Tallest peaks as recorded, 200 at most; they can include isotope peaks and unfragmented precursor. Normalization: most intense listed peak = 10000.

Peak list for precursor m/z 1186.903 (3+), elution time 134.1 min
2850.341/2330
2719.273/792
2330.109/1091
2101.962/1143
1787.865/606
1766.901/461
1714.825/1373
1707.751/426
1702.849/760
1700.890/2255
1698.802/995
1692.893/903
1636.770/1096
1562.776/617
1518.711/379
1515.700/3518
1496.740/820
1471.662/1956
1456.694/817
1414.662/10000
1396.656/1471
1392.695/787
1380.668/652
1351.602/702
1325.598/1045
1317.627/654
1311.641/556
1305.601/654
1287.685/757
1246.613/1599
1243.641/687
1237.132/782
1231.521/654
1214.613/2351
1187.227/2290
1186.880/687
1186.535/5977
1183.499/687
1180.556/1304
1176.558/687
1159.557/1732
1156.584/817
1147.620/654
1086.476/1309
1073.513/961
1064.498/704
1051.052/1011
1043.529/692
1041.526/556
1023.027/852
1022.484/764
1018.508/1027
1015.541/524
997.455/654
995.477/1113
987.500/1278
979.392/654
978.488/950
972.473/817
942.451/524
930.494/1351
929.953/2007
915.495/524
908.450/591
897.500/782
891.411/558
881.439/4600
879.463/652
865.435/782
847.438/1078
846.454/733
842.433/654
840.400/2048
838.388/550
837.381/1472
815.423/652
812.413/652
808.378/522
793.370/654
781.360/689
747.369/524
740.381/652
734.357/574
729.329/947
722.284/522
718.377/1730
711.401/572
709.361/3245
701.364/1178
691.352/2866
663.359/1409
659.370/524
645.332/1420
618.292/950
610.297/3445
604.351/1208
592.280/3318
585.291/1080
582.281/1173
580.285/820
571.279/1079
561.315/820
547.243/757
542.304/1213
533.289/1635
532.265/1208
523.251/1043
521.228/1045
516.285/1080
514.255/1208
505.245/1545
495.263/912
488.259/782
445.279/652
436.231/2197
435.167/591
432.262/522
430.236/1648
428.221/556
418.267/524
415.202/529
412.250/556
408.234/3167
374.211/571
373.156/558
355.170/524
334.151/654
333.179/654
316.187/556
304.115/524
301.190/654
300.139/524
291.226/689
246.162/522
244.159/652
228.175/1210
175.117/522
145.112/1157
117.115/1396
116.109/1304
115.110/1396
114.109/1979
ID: (itraq4)-SGFSSVMMDGSLLEDAK(itraq4)TPASYDYNATVTGR
Confidence in the match: very likely
Could also be: none close
Modifications: an iTRAQ 4-plex tag on the N-terminus and an iTRAQ 4-plex tag on K17
Molecular formula: C147[13C]6H240N38[15N]2O53S2
Calculated mass: 3557.6898 Da
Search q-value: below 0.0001
Protein's organism: Acidithiobacillus ferrooxidans
Measured neutral mass: 3557.687 Da
Residues the ladder does not order: S1-F3, M8-D9, G10-L13, D15-K17, A20-S21, Y22-D23, A26-T27, V28-G30
Interpreted peaks: 114.109 = reporter; 115.110 = reporter; 116.109 = reporter; 117.115 = reporter; 175.117 = y1; 408.234 = a3; 432.262 = y4; 436.231 = b3; 505.245 = b4-H2O; 516.285 = y5-NH3; 592.280 = b5-H2O; 604.351 = y6; 610.297 = b5; 691.352 = b6-H2O; 701.364 = y7-NH3; 709.361 = b6; 718.377 = y7; 812.413 = a7; 840.400 = b7; 881.439 = y8; 978.488 = y17-H2O²⁺; 987.500 = y17²⁺; 1022.484 = b17²⁺; 1064.498 = b18-NH3²⁺; 1086.476 = b9; 1156.584 = y20-NH3²⁺; 1159.557 = y10; 1237.132 = y22²⁺; 1317.627 = y12; 1325.598 = b12-H2O; 1396.656 = y13-H2O; 1414.662 = y13; 1456.694 = b13; 1515.700 = y14; 1518.711 = y27²⁺; 2719.273 = y24; 2850.341 = y25

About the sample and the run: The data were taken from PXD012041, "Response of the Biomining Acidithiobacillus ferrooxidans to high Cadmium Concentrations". Taxon: Acidithiobacillus ferrooxidans ATCC 53993. Sample conditions: strain: ATCC 53993; material: cells; itraq mix: control (114), adapted to 100 mM CdSO4 (115), 60 min shock in 75 mM CdSO4 (116). Digestion of the proteins employed trypsin. Spectra from TripleTOF 5600.